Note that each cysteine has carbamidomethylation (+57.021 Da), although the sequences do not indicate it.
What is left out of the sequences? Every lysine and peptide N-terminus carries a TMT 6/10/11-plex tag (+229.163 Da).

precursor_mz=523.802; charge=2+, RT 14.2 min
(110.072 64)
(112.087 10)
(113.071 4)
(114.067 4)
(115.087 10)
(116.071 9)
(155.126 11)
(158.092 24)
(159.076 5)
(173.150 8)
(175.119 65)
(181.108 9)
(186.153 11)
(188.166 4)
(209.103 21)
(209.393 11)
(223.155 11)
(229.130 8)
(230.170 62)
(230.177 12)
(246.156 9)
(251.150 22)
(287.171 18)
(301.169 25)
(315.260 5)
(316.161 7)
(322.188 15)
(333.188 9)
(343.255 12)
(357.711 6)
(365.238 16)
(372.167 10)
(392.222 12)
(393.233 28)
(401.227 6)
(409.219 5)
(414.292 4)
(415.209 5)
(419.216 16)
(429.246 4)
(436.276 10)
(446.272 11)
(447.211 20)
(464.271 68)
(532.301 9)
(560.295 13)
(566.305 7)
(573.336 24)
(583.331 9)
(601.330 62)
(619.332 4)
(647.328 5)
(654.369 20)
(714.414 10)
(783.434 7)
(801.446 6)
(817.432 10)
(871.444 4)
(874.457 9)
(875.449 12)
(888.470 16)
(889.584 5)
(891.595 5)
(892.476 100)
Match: YAHLSAR - 0.99
Modifications: only the fixed ones
Theoretical neutral mass: 1045.5872 Da
Explained intensity: 63%
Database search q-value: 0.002
Source protein: Fascin (FSCN1, Q16658)
Protein positions: 152-158
Protein's organism: Homo sapiens
Residues the ladder does not order: none
Ion assignments:
H immonium	110.072
R-NH3 immonium	112.087
y(1)-NH3	158.092
internal-SA	159.076
y(1)	175.119
internal-AH-CO	181.108
internal-AH	209.103
internal-HL-CO	223.155
y(2)-NH3	229.130
cleaved tag	230.170
y(2)	246.156
internal-HL	251.150
y(3)-NH3	316.161
internal-AHL	322.188
y(3)	333.188
b(4)(2+)	357.711
a(1)	365.238
b(5)-H2O(2+)	392.222
b(1)	393.233
b(5)(2+)	401.227
internal-AHLS	409.219
y(4)-NH3	429.246
a(2)	436.276
y(4)	446.272
b(2)	464.271
y(5)-NH3	566.305
a(3)	573.336
y(5)	583.331
b(3)	601.330
y(6)	654.369
b(4)	714.414
b(5)-H2O	783.434
b(5)	801.446

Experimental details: Source species: Homo sapiens. Cleavage enzyme: trypsin. MS instrument: Q Exactive HF | fragmentation: HCD.